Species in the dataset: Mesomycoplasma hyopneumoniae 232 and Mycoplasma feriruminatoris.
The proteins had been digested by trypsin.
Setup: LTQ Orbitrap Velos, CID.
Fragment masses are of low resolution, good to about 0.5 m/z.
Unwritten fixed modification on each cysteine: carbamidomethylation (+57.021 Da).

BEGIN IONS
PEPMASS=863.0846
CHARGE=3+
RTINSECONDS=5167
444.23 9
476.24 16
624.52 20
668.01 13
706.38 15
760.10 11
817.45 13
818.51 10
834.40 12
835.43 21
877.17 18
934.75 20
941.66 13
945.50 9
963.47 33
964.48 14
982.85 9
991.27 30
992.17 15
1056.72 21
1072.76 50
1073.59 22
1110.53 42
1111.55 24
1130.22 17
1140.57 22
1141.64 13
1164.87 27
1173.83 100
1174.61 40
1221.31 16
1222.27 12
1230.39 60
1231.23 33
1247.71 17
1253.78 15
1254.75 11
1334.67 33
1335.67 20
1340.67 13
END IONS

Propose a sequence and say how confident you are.
KLSDYLDYAAISHFEQTESQNK
Confidence in the match: near certain, 99%
Runners-up: none close

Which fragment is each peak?
mz,ion
476.24,y4
706.38,y6
834.40,y7
963.47,y8
1110.53,y9
1247.71,y10
624.52,y10(2+)
1334.67,y11
668.01,y11(2+)
760.10,y13(2+)
877.17,y15(2+)
934.75,y16(2+)
991.27,y17(2+)
1072.76,y18(2+)
1130.22,y19(2+)
1173.83,y20(2+)
1230.39,y21(2+)
444.23,b4
835.43,b7
1140.57,b10
1253.78,b11
1340.67,b12
941.66,b16(2+)
1056.72,b18(2+)
945.50,y8-H2O
817.45,b7-H2O or y7-NH3
1221.31,b21(2+) or y21-H2O(2+)
964.48,y8 isotope
1111.55,y9 isotope
1141.64,b10 isotope
1254.75,b11 isotope
1335.67,y11 isotope